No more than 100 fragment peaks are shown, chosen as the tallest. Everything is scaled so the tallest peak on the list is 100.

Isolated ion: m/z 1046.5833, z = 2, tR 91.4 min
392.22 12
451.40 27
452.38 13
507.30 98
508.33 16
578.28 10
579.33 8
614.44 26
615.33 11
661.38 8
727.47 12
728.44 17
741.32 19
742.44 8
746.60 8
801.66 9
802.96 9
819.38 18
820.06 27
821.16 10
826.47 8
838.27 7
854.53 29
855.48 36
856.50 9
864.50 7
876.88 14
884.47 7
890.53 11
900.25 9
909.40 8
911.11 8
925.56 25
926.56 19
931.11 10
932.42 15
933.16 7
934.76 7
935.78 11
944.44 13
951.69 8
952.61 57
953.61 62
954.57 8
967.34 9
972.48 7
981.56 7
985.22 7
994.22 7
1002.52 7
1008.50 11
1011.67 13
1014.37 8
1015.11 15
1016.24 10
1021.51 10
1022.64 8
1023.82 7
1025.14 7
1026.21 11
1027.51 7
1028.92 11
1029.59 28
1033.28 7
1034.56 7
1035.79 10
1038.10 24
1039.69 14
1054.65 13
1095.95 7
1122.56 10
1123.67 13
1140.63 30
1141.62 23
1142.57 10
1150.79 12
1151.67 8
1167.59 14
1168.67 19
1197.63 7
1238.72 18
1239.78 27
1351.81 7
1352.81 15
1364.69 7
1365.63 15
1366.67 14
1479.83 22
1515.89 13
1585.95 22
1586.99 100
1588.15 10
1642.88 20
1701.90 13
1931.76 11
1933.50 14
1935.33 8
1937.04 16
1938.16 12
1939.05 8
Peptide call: (+304.21)-SN(+0.98)AYLAQSPQLYK(+304.21) - secure, 99%
Precursor error: +1.1 ppm
Backbone bonds with an ion: 12 of 12
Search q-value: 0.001
Protein match: Aspartate--tRNA ligase, cytoplasmic (Dars1, P15178)
Residues: 242-254
Species: Rattus norvegicus
Peaks accounted for:
m/z 507.30: b2
m/z 952.61: y5
m/z 855.48: y4
m/z 1140.63: b8
m/z 854.53: b5
m/z 451.40: y1
m/z 614.44: y2
m/z 925.56: b6
m/z 1141.62: b8 13C
m/z 1585.95: y11
m/z 741.32: b4
m/z 1238.72: y8
m/z 508.33: b2 13C
m/z 1365.63: b10
m/z 1039.69: y6
m/z 1167.59: y7
m/z 1366.67: b10 13C
m/z 1123.67: b8-NH3
m/z 727.47: y3
m/z 392.22: b1
m/z 615.33: y2 13C
m/z 578.28: b3
m/z 1122.56: b8-H2O
m/z 856.50: y4 13C
m/z 742.44: b4 13C
m/z 826.47: a5
m/z 934.76: y5-H2O
m/z 1351.81: y9

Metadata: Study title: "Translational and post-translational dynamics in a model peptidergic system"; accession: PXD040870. Material from Rattus norvegicus was analysed. Sample details: strain: Sprague Dawley; material: supraoptic nucleus (neuronal cell bodies); group: treatments mixed within TMT plex: control and 48 h water deprivation; fraction: 12. Digested with trypsin. Data were collected with CID fragmentation on Orbitrap Fusion Lumos. Expect fragment mass errors of up to 0.5 m/z.